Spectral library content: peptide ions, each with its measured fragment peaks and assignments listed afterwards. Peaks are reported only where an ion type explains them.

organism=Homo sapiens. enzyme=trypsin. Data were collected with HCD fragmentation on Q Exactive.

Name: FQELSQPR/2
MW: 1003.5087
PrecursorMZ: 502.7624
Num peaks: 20
120.081 95 imm F
175.119 17 y1
201.124 5 internal LS
216.098 3 internal SQ
226.118 8 internal QP
255.145 13 y2-NH3
258.109 3 internal QE
259.108 15 b2-NH3
272.172 17 y2
276.134 27 b2
388.149 4 b3-NH3
400.231 6 y3
405.179 8 b3
420.222 14 y7-H2O²⁺
487.263 28 y4
600.346 34 y5
711.378 8 y6-H2O
729.389 100 y6
840.421 20 y7-NH3
857.451 6 y7
Confidence: high